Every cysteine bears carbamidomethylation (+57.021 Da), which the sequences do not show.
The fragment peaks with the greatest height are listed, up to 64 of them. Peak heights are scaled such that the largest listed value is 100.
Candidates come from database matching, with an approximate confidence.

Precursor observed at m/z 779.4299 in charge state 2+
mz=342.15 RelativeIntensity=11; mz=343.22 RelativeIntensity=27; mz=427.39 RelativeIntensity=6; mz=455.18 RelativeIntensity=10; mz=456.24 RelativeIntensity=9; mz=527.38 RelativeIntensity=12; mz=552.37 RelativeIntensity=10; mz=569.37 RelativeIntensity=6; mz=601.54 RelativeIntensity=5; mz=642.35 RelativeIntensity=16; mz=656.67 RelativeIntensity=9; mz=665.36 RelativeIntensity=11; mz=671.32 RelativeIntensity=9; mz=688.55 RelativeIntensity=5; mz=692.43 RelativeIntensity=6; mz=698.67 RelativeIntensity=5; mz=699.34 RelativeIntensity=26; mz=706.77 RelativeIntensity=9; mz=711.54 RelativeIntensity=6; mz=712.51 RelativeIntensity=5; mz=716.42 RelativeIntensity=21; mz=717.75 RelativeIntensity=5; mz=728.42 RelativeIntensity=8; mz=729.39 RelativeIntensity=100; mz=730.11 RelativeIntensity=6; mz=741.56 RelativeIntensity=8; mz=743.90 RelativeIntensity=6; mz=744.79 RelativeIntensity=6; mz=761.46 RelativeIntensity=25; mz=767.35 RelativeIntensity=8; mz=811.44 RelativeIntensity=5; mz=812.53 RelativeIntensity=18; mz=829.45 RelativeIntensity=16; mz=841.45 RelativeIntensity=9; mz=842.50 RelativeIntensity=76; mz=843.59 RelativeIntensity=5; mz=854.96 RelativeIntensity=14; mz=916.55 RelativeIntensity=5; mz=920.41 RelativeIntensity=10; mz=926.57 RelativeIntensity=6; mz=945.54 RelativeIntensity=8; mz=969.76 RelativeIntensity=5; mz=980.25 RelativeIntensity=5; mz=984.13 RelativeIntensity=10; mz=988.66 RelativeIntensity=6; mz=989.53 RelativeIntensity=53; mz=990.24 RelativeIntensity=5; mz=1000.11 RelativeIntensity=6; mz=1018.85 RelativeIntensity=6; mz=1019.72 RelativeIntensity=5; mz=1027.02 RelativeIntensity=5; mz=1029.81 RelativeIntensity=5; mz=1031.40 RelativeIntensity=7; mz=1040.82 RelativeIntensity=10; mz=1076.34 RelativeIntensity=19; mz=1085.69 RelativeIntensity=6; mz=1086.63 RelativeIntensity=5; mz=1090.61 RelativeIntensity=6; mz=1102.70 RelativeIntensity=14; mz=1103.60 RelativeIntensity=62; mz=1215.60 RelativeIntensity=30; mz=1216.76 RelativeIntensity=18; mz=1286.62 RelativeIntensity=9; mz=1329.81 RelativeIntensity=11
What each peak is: 343.22 y3; 527.38 y5; 642.35 y6; 729.39 y7; 842.50 y8; 989.53 y9; 1103.60 y10; 1329.81 y12; 665.36 y12++; 730.11 y13++; 342.15 b3; 455.18 b4; 569.37 b5; 716.42 b6; 829.45 b7; 916.55 b8; 1102.70 b10; 1215.60 b11; 1286.62 b12; 552.37 b5-NH3; 699.34 b6-NH3; 811.44 b7-H2O; 812.53 b7-NH3; 427.39 a4; 688.55 a6; 843.59 y8 iso1
Best hit: VELLNFISDAIASR[Label:13C(6)15N(4)] (99%)
Formula: C63[13C]6H114N14[15N]4O22
Monoisotopic mass: 1556.8438 Da
Matched intensity: 65%
Backbone bonds with an ion: 12 of 13
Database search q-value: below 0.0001
Protein: HTH-type transcriptional regulator rot (rot, Q99TA4)
Position in protein: 139-152
Measured neutral mass: 1556.845 Da
Residues the ladder does not order: S13-R14

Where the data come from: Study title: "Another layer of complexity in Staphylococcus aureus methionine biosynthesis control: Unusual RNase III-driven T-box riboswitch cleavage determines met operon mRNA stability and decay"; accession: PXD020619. The sample derives from Staphylococcus aureus subsp. aureus str. Newman. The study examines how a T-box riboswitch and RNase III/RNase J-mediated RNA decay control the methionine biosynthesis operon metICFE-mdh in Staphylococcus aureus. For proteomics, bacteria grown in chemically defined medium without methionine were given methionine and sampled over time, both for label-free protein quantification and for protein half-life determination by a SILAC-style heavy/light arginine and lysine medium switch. Proteins were digested with trypsin. Fragmentation method: CID. MS2 resolution: low (0.5 m/z tolerance).